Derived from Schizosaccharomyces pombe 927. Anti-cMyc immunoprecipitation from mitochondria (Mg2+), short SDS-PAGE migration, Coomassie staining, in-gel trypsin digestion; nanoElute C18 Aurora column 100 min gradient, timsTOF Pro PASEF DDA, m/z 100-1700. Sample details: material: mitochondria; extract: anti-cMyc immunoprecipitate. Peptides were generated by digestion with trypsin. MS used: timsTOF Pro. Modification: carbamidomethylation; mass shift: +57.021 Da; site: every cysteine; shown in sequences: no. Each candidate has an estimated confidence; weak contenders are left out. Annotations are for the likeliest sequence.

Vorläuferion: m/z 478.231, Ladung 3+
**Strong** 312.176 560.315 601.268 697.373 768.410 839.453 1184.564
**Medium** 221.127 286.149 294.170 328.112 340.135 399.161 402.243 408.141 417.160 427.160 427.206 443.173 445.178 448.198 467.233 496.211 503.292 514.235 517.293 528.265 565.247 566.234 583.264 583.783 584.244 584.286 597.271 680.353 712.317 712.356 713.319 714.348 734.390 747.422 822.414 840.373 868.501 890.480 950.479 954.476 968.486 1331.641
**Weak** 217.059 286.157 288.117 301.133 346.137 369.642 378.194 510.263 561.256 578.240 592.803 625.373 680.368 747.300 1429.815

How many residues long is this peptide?
It contains 13 residues.

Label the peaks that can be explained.
221.127 = a2, 286.149 = y2-17, 288.117 = internal SEA, 402.243 = y3, 417.160 = internal ESEA, 503.292 = y4, 528.265 = y10^2+, 560.315 = y5, 583.783 = y11-18^2+, 680.353 = y6-17, 697.373 = y6, 768.410 = y7, 822.414 = y8-17, 839.453 = y8, 950.479 = y9-18, 968.486 = y9, 1184.564 = y11, 1331.641 = y12

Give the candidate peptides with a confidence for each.
#1 TFESEAAHGTVQR, 0.99

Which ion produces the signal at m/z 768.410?
The peak at m/z 768.410 is y7: the last 7 residues (AHGTVQR), charge 1+.